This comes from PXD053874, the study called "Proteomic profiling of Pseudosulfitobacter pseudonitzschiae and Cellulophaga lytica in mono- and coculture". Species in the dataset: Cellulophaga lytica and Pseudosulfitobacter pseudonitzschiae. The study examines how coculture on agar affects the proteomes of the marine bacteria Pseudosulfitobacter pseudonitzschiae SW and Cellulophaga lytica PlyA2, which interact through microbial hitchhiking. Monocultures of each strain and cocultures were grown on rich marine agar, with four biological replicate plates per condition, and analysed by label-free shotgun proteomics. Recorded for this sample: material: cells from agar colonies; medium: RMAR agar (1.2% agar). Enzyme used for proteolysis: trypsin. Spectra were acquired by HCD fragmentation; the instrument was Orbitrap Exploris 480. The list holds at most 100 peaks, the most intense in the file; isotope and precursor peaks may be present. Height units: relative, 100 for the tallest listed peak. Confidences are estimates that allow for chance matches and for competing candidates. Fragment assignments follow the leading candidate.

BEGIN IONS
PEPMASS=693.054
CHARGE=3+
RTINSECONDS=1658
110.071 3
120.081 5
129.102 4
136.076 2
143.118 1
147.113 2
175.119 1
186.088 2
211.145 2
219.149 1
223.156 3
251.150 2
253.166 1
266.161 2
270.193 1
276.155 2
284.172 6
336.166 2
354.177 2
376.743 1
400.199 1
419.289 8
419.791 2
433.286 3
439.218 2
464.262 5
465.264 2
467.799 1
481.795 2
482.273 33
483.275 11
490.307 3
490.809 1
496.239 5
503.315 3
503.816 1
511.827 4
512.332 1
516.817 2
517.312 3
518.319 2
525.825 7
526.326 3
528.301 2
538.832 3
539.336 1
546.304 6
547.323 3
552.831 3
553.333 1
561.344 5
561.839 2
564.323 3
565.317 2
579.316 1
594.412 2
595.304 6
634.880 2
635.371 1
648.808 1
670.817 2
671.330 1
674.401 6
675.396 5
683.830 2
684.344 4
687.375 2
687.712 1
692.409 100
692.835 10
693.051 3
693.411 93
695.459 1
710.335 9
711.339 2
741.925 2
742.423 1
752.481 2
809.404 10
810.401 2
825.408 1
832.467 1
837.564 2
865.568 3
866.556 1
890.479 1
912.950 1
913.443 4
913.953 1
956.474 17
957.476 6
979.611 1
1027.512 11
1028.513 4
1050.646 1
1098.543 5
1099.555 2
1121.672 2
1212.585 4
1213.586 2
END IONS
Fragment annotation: 147.11: y1 +K; 276.16: y2 +E; 439.22: y3 +Y; 496.24: y4 +G; 595.30: y5 +V; 710.34: y6 +D; 809.40: y7 +V; 956.47: y8 +F; 1027.51: y9 +A; 1098.54: y10 +A; 1212.59: y11 +N; 270.19: b2 +IR; 594.41: b5 +KPV; 695.46: b6 +T; 752.48: b7 +G; 376.74: b7 2+; 865.57: b8 +L; 433.29: b8 2+; 979.61: b9 +N; 490.31: b9 2+; 1050.65: b10 +A; 525.83: b10 2+; 1121.67: b11 +A; 561.34: b11 2+; 634.88: b12 2+ +F; 741.93: b14 2+ +VD; 129.10: y1-H2O; 253.17: b2-NH3; 481.80: b9-NH3 2+; 516.82: b10-H2O 2+; 517.31: b10-NH3 2+; 552.83: b11-NH3 2+; 675.40: b13-H2O 2+; 837.56: a8; 687.38: p-NH3 3+; 693.05: p 3+; 186.09: int(NA); 120.08: imm(F); 136.08: imm(Y); 490.81: b9 2+ isotope; 526.33: b10 2+ isotope; 553.33: b11-NH3 2+ isotope; 687.71: p-NH3 3+ isotope; 711.34: y6 isotope; 742.42: b14 2+ isotope; 810.40: y7 isotope; 957.48: y8 isotope; 1028.51: y9 isotope; 1099.56: y10 isotope; 1213.59: y11 isotope
Top candidate: IRKPVTGLNAAFVDVGYEK
Certainty: 99%
Also possible: none close
Mods: none; Theoretical neutral mass: 2076.1368 Da; Share of listed intensity explained: 32%; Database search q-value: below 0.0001; Neutral mass: 2076.140 Da; Order not fixed by the main ion series: I1-R2, K3-V5